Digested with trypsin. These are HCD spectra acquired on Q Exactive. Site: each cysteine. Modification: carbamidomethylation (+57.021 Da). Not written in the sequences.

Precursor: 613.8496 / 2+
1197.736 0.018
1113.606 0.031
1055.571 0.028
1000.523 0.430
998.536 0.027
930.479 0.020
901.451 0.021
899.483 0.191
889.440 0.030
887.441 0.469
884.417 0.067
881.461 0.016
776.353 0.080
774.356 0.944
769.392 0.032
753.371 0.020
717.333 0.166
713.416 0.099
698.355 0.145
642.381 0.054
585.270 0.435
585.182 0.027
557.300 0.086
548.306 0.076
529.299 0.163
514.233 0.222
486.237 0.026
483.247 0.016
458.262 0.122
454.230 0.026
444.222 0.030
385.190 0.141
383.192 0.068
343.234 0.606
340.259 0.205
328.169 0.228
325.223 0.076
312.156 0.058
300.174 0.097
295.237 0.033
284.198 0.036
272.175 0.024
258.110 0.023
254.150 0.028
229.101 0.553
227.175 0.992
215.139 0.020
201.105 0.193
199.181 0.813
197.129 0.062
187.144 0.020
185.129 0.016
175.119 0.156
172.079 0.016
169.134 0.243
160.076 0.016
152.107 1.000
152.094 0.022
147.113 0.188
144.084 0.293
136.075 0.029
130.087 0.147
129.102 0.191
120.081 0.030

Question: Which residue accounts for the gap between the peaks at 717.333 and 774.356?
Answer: The gap is 57.023, which matches glycine (G), residue mass 57.021.

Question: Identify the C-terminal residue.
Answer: Arginine [R].

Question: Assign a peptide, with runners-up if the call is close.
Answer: ILLIGCGK(+68.03)ER
Confidence: secure

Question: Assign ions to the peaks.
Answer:
| m/z | ion |
|---|---|
| 227.175 | b(2) |
| 774.356 | y(6) |
| 199.181 | a(2) |
| 887.441 | y(7) |
| 1000.523 | y(8) |
| 340.259 | b(3) |
| 717.333 | y(5) |
| 175.119 | y(1) |
| 557.300 | y(4) |
| 548.306 | y(9)-H2O^2+ |
| 383.192 | int(GK(+68.03)E) |
| 284.198 | int(LIG) |
| 1113.606 | y(9) |
| 444.222 | y(7)^2+ |
| 254.150 | int(GK(+68.03)) |

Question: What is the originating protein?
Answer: Cytosol aminopeptidase (pepA, P68768), residues 73 to 82.